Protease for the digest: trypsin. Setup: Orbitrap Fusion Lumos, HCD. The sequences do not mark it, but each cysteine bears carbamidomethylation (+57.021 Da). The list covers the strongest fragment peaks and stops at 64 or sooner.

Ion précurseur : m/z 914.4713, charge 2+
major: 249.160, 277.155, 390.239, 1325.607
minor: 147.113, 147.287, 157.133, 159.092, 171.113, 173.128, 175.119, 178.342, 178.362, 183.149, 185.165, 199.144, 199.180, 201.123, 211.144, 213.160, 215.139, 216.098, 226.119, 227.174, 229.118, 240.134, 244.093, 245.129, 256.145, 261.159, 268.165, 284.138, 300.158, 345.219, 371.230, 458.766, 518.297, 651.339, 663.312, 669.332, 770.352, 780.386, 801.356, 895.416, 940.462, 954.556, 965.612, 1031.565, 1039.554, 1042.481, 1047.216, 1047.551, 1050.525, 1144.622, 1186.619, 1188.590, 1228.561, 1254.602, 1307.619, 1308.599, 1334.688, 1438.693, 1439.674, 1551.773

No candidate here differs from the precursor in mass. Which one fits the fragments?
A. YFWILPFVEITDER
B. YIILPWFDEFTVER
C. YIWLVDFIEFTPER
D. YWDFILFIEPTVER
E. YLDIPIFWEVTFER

YIILPWFDEFTVER, labeled B.

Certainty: near certain
Peak labels:
immonium W	159.092
internal TV-28	173.128
y1	175.119
internal LP-28	183.149
internal II-28	199.180
internal TV	201.123
internal LP	211.144
internal II	227.174
internal VE	229.118
a2	249.160
internal PW-28	256.145
b2	277.155
internal PW	284.138
b3	390.239
y5	651.339
y10(2+)	663.312
y6	780.386
y7	895.416
y8	1042.481
y9	1228.561
y10-18	1307.619
y10-17	1308.599
y10	1325.607
y11	1438.693
y12	1551.773